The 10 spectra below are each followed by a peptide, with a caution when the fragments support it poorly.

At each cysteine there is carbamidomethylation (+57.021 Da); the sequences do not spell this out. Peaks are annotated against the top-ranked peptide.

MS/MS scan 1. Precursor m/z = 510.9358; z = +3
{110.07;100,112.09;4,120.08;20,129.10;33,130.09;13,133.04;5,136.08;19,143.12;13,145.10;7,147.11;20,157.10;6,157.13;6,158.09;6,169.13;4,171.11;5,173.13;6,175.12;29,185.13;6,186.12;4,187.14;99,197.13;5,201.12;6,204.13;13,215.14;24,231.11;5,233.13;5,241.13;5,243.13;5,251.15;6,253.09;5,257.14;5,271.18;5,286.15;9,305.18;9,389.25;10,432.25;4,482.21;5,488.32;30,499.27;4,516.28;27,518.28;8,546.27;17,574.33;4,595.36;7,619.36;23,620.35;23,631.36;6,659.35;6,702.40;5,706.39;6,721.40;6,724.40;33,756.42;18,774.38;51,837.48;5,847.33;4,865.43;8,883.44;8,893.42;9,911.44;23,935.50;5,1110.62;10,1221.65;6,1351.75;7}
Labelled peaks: 175.12 (y1); 389.25 (y3); 488.32 (y4); 619.36 (y5); 756.42 (y6); 286.15 (b2); 546.27 (b4); 659.35 (b5); 774.38 (b6); 911.44 (b7); 158.09 (y1-NH3); 271.18 (y2-NH3); 186.12 (y3-H2O(2+)); 893.42 (b7-H2O); 518.28 (a4); 631.36 (a5); 883.44 (a7); 173.13 (int. VT-CO); 187.14 (int. TI-CO); 197.13 (int. TI-H2O); 201.12 (int. VT); 215.14 (int. TI); 231.11 (int. MV); 253.09 (int. DH); 110.07 (imm. H); 112.09 (imm. R-NH3); 136.08 (imm. Y)
Peptide: REPYLDHMVTIR isolated at M+1 - very high

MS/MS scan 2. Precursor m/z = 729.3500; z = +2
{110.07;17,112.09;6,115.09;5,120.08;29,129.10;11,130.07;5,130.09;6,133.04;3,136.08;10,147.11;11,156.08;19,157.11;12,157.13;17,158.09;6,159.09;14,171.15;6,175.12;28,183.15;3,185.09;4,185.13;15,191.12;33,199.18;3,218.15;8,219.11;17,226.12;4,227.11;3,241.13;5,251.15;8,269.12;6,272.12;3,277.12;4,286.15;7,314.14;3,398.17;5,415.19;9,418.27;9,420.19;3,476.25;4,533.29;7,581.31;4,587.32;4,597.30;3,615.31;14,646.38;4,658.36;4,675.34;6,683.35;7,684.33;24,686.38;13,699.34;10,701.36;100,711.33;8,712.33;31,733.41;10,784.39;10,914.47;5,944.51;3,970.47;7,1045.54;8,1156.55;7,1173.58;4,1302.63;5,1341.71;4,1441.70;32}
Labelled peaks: 147.11 (y1); 218.15 (y2); 418.27 (y4); 533.29 (y5); 646.38 (y6); 733.41 (y7); 219.11 (b2); 129.10 (y1-H2O); 130.09 (y1-NH3); 684.33 (y12-H2O(2+)); 191.12 (a2); 120.08 (imm. F)
Peptide: AFETM(ox)QSIDSLAK isolated at M+1 - moderate; or AFETM(ox)Q(deam)SIDSLAK - very low
The extra dalton could be deamidation or an isotope peak.

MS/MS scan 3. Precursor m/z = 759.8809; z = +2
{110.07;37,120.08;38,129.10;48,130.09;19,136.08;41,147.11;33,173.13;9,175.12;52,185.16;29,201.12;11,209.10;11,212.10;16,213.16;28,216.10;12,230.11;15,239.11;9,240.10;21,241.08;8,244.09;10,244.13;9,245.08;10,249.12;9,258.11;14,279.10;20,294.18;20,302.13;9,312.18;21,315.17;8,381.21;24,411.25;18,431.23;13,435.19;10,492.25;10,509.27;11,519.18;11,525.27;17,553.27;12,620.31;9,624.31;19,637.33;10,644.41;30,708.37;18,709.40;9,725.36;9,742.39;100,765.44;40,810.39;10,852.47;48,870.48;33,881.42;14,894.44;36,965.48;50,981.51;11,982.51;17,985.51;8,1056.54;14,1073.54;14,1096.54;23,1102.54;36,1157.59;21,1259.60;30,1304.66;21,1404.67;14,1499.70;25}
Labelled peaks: 147.11 (y1); 294.18 (y2); 381.21 (y3); 509.27 (y4); 637.33 (y5); 708.37 (y6); 894.44 (y7); 965.48 (y8); 1102.54 (y9); 1404.67 (y12); 201.12 (b2); 315.17 (b3); 553.27 (b5); 624.31 (b6); 810.39 (b7); 881.42 (b8); 129.10 (y1-H2O); 130.09 (y1-NH3); 492.25 (y4-NH3); 620.31 (y5-NH3); 173.13 (a2); 525.27 (a5); 110.07 (imm. H); 120.08 (imm. F)
Peptide: ISNTHAWAQQSFK isolated at M+1 - very high

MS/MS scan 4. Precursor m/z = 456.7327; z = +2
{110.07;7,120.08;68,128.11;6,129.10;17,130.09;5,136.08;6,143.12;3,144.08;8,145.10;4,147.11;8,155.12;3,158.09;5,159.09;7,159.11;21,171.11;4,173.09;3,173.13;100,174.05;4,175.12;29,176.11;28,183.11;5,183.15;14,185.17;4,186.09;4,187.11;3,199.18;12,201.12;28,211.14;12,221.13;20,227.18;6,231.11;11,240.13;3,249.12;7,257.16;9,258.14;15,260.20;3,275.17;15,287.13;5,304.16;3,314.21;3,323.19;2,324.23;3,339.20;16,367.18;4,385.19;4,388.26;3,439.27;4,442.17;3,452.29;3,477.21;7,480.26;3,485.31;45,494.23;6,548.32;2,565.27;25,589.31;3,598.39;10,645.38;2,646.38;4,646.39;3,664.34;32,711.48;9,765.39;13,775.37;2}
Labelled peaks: 175.12 (y1); 304.16 (y2); 494.23 (y3); 565.27 (y4); 664.34 (y5); 765.39 (y6); 249.12 (b2); 158.09 (y1-NH3); 287.13 (y2-NH3); 477.21 (y3-NH3); 231.11 (b2-H2O); 221.13 (a2); 120.08 (imm. F); 159.09 (imm. W)
Peptide: FTVAW(kyn)ER - high

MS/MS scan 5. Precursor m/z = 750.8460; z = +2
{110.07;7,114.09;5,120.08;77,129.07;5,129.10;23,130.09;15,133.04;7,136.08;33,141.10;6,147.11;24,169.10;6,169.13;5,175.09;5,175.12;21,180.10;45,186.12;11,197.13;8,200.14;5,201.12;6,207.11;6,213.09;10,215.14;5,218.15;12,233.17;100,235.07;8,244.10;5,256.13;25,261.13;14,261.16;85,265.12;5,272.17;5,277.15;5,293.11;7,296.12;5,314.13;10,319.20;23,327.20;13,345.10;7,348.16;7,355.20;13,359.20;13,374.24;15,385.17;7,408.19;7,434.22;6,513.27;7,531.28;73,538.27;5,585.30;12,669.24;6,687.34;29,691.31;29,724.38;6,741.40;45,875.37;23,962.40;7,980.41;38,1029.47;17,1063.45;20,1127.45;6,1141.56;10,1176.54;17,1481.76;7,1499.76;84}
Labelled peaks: 147.11 (y1); 218.15 (y2); 319.20 (y3); 434.22 (y4); 531.28 (y5); 691.31 (y6); 980.41 (y8); 1127.45 (y9); 261.16 (b2); 374.24 (b3); 129.10 (y1-H2O); 130.09 (y1-NH3); 200.14 (y2-H2O); 201.12 (y2-NH3); 513.27 (y5-H2O); 875.37 (y7-H2O); 962.40 (y8-H2O); 1063.45 (y9-CH4SO); 1176.54 (y10-CH4SO); 233.17 (a2); 213.09 (int. PD); 235.07 (int. M(ox)S); 261.13 (int. LM(ox)); 296.12 (int. PDT-H2O); 314.13 (int. PDT); 348.16 (int. LM(ox)S); 385.17 (int. PDTA); 408.19 (int. FLM(ox)); 120.08 (imm. F); 133.04 (imm. C(cam))
Peptide: LFLM(ox)SW(ox)CPDTAK - moderate

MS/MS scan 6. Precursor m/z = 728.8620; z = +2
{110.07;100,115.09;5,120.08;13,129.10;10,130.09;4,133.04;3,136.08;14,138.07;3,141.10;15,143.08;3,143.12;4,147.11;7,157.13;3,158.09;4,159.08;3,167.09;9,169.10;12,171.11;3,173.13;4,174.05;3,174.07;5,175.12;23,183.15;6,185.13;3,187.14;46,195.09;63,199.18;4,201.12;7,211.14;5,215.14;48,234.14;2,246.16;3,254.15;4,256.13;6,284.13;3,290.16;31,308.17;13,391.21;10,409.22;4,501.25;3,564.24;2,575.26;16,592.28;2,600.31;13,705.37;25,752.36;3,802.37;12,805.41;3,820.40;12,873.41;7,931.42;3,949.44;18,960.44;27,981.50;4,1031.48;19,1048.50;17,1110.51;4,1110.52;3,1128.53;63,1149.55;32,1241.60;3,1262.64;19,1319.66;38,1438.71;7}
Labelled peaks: 175.12 (y1); 246.16 (y2); 592.28 (y4); 705.37 (y5); 820.40 (y6); 949.44 (y7); 1048.50 (y8); 1149.55 (y9); 1262.64 (y10); 1319.66 (y11); 195.09 (b2); 308.17 (b3); 409.22 (b4); 752.36 (b7); 158.09 (y1-NH3); 575.26 (y4-NH3); 1031.48 (y8-NH3); 290.16 (b3-H2O); 391.21 (b4-H2O); 167.09 (a2); 143.12 (int. GL-CO); 171.11 (int. GL); 173.13 (int. TV-CO); 187.14 (int. LT-CO); 201.12 (int. TV); 215.14 (int. LT); 110.07 (imm. H)
Peptide: HGLTVEDLW(diox)QAR - high

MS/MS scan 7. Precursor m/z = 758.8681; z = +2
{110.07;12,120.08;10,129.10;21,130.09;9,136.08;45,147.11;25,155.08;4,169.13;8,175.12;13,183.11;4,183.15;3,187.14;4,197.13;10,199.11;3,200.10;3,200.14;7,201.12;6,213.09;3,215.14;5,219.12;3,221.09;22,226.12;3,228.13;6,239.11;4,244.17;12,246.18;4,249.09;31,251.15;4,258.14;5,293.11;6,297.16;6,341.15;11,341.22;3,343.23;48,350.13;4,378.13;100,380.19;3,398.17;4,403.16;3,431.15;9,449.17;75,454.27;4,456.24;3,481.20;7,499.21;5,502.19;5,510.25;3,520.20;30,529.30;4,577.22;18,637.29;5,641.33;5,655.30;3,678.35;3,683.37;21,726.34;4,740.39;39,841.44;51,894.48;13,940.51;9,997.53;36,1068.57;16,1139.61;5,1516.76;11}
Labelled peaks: 147.11 (y1); 246.18 (y2); 343.23 (y3); 529.30 (y5); 683.37 (y7); 740.39 (y8); 841.44 (y9); 940.51 (y10); 997.53 (y11); 1068.57 (y12); 1139.61 (y13); 249.09 (b2); 378.13 (b3); 449.17 (b4); 520.20 (b5); 577.22 (b6); 129.10 (y1-H2O); 130.09 (y1-NH3); 454.27 (y4-H2O); 431.15 (b4-H2O); 502.19 (b5-H2O); 221.09 (a2); 350.13 (a3); 155.08 (int. GP); 169.13 (int. PV-CO); 183.11 (int. VT-H2O); 197.13 (int. PV); 200.10 (int. AAG); 201.12 (int. VT); 228.13 (int. AGV); 258.14 (int. GVT); 293.11 (int. YE); 341.15 (int. PGGE); 136.08 (imm. Y)
Peptide: (fo)-GYEAAGVTGPGGEPVK - high

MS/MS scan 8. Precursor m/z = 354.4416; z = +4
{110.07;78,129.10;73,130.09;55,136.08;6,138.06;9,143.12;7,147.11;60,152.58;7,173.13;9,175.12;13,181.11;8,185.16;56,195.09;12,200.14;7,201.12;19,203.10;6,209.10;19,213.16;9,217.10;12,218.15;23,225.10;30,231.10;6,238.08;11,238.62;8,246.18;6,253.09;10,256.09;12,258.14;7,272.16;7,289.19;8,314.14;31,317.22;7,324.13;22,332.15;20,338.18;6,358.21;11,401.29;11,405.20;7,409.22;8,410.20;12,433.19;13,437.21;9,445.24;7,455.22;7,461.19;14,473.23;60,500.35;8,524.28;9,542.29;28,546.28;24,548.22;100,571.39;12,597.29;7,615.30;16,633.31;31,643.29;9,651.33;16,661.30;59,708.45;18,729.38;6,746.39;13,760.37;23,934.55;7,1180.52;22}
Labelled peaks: 147.11 (y1); 218.15 (y2); 289.19 (y3); 358.21 (y4); 445.24 (y5); 542.29 (y6); 213.16 (b2); 760.37 (b7); 129.10 (y1-H2O); 130.09 (y1-NH3); 200.14 (y2-H2O); 201.12 (y2-NH3); 272.16 (y3-NH3); 524.28 (y6-H2O); 185.16 (a2); 324.13 (int. AHD); 338.18 (int. ISH); 409.22 (int. ISHA); 433.19 (int. SHAH); 437.21 (int. AHDL); 461.19 (int. HAHD); 110.07 (imm. H)
Peptide: VISHAHDLPSS(-h2o)AAK - moderate; or VISHAHDLPS(-h2o)SAAK - very low
These differ only in where the modification sits.

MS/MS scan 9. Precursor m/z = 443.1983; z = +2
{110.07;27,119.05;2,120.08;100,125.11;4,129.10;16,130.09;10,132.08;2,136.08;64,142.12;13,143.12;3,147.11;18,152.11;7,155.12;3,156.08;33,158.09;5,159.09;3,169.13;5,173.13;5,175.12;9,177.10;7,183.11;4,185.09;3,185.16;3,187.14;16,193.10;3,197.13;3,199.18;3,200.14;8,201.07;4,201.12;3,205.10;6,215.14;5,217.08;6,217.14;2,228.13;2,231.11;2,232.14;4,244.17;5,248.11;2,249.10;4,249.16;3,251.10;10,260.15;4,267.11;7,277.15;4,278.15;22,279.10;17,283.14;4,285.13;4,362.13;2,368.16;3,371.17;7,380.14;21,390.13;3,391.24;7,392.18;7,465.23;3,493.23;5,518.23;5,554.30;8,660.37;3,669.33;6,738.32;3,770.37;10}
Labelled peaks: 156.08 (y1); 371.17 (y3); 518.23 (y4); 738.32 (y6); 205.10 (b2); 368.16 (b3); 267.11 (y2-NH3); 177.10 (a2); 110.07 (imm. H); 120.08 (imm. F); 136.08 (imm. Y)
Peptide: FGYFSQH - low

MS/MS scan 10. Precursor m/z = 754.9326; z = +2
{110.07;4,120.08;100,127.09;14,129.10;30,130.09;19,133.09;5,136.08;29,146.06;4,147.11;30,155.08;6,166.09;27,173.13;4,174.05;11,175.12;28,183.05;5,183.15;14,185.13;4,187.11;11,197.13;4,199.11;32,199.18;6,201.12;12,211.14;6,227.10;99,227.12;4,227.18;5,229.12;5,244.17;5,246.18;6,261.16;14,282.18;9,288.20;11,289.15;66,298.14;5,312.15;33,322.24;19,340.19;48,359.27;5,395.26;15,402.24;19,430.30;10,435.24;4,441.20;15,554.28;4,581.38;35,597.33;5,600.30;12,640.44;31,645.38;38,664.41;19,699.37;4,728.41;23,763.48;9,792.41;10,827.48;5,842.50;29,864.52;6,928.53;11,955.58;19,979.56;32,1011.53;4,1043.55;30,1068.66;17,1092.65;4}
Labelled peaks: 147.11 (y1); 246.18 (y2); 359.27 (y3); 430.30 (y4); 640.44 (y6); 842.50 (y8); 955.58 (y9); 1068.66 (y10); 312.15 (b3); 441.20 (b4); 554.28 (b5); 129.10 (y1-H2O); 130.09 (y1-NH3); 187.11 (a2)
Peptide: (fo)-SVPELLSDPIALVK - high

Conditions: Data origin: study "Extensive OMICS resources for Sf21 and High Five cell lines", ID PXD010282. Species listed for the study: Spodoptera frugiperda and Trichoplusia ni. The proteins had been digested by trypsin. Charge deconvolution was applied to those fragments whose charge was readable.